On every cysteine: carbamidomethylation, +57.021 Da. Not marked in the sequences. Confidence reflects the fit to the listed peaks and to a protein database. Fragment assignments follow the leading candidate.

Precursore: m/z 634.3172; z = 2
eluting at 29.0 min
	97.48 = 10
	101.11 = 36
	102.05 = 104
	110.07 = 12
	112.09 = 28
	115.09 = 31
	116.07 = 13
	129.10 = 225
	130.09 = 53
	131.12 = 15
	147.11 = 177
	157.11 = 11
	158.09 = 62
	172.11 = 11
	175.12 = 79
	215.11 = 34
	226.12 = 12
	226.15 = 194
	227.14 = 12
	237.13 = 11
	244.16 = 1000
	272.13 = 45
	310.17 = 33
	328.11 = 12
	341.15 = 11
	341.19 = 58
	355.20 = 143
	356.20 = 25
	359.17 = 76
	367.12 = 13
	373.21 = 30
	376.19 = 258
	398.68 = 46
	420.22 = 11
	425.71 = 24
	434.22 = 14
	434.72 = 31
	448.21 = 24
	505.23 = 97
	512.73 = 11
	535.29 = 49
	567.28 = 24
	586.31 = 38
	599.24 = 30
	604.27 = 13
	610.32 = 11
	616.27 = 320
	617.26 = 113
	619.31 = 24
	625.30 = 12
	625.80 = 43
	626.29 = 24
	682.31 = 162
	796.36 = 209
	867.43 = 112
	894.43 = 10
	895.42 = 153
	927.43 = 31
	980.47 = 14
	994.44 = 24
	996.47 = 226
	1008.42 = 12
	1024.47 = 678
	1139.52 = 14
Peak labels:
* 147.11 = y1 +K
* 244.16 = y2 +P
* 373.21 = y3 +E
* 586.31 = y5 +NV
* 927.43 = y8 +PED
* 341.19 = b3 +SPR
* 567.28 = b5 +PE
* 682.31 = b6 +D
* 796.36 = b7 +N
* 398.68 = b7^2+
* 895.42 = b8 +V
* 448.21 = b8^2+
* 1024.47 = b9 +E
* 512.73 = b9^2+
* 129.10 = y1-18
* 130.09 = y1-17
* 226.15 = y2-18
* 227.14 = y2-17
* 355.20 = y3-18
* 867.43 = a8
* 996.47 = a9
* 625.30 = precursor-18^2+
* 625.80 = precursor-17^2+
* 101.11 = K immonium
* 102.05 = E immonium
* 112.09 = R-17 immonium
Call: SPRPEDNVEPK
Confidence: 99%
Next best: none close
Modified residues: none | Error: -0.5 ppm | Intensity explained: 70% | Organism: Mus musculus | Precursor neutral mass: 1266.620 Da

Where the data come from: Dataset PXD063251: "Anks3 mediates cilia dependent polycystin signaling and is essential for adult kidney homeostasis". Species of origin: Mus musculus. The sample: strain: Pkd1 flox/flox; Pax8rtTA; TetOCre; material: primary kidney cell culture; extract: anti-Anks3 immunoprecipitate, 75 kDa gel band. Peptides were produced with trypsin as the protease. Recorded on Q Exactive Plus.